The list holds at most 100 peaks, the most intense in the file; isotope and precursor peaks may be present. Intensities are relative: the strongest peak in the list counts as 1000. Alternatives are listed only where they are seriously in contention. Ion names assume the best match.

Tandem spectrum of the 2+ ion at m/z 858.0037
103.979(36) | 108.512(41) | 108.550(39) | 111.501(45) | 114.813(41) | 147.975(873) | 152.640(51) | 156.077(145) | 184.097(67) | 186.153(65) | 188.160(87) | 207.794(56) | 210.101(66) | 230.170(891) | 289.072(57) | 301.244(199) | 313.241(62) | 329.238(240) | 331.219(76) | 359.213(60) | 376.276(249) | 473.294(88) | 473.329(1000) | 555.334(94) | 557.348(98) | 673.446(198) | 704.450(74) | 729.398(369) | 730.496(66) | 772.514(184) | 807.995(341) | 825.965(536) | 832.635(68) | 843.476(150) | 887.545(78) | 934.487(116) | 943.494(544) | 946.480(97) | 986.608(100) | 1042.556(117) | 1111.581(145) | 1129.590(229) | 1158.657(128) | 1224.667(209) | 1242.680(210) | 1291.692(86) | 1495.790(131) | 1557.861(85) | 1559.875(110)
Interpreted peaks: y1 +K(tmt) (376.28), y2 +P (473.33), y4 +SL (673.45), y5 +V (772.51), y6 +D (887.55), y7 +V (986.61), y9 +GD (1158.66), b1 +(tmt)-V (329.24), b2 +K(succ) (557.35), b4 +GD (729.40), b6 +VD (943.49), b7 +V (1042.56), b8 +S (1129.59), b9 +L (1242.68), b8-H2O (1111.58), b9-H2O (1224.67), a1 (301.24), cleaved tag (230.17)
Ranking:
1. (tmt)-VK(succ)GDVDVSLPK(tmt) (90%)
PTMs: a TMT 6/10/11-plex tag on the N-terminus, succinylation on K2 and a TMT 6/10/11-plex tag on K11
Formula: C71[13C]8H133N15[15N]2O24
Calculated monoisotopic mass: 1713.9918 Da
Mass error: +0.6 ppm
Explained intensity: 57%
Bond coverage: 9 of 10
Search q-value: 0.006

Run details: In terms of species, the sample is from Canis lupus familiaris. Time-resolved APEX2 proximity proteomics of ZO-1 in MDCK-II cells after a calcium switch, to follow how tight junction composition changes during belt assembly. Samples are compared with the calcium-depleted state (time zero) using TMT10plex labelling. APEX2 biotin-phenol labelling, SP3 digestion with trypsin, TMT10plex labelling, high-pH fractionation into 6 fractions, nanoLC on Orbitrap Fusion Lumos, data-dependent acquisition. Conditions of this sample: strain: MDCK-II. Proteins were digested with trypsin. Instrument used: Orbitrap Fusion Lumos.